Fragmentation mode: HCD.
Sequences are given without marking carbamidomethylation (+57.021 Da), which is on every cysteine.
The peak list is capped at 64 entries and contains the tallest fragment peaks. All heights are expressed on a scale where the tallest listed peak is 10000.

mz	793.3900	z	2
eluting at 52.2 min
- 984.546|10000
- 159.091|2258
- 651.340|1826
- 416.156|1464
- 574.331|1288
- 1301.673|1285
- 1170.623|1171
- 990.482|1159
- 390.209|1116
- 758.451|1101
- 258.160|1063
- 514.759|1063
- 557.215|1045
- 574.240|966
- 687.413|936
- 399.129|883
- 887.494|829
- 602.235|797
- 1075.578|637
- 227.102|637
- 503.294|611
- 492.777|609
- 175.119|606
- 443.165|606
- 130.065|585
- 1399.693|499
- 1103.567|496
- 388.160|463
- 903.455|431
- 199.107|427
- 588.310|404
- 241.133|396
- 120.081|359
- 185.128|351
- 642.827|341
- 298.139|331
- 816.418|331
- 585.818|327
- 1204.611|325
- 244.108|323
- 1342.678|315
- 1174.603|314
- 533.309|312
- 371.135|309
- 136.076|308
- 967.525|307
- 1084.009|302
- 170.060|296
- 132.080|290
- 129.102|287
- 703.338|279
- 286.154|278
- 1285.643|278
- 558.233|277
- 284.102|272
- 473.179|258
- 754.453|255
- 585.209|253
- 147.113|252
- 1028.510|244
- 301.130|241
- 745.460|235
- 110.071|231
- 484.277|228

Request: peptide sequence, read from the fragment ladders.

Precursor record: m/z 793.3900 | charge 2+ | neutral mass 1584.765 Da.

Here is the y series, read from the C-terminus and starting from water plus a proton (19.018):
y1 175.119: +156.101 = R
y3 390.209: +215.090 = a gap (could be N + T, or Q + S, in either order)
y4 503.294: +113.085 = L/I
y5 574.331: +71.037 = A
y6 687.413: +113.082 = L/I
y7 758.451: +71.038 = A
y8 887.494: +129.043 = E
y9 984.546: +97.052 = P
y10 1170.623: +186.077 = W
y11 1285.643: +115.020 = D
y12 1342.678: +57.035 = G
y13 1399.693: +57.015 = G
Last y ion to MH+: 186.08 = W

b ladder (N-terminus first), start = proton (1.007):
b2 244.108: +243.101 = a gap (could be D + Q, or E + N, or G + W, in either order)
b3 301.130: +57.022 = G
b4 416.156: +115.026 = D
b5 602.235: +186.079 = W

Partial sequence: WGGDWPEALAL[215.090]R. Leu and Ile weigh the same, so both are written L.

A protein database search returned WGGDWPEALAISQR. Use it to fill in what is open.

Gap 215.090 -> SQ (215.091)
Whole peptide: calculated 1584.768 Da, measured 1584.765.

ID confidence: 99%
Identified fragments: y9 984.546, immonium W 159.091, b4 416.156, y5 574.331, y10 1170.623, y3 390.209, y7 758.451, a5 574.240, y6 687.413, y8 887.494, b5 602.235, internal PE 227.102, y4 503.294, y9²⁺ 492.777, y1 175.119, y13 1399.693, a4 388.160, internal PE-CO 199.107, internal AL 185.128, internal PEA 298.139, y10²⁺ 585.818, b2 244.108, y12 1342.678, y9-NH3 967.525, y2-NH3 286.154, y11 1285.643, b3 301.130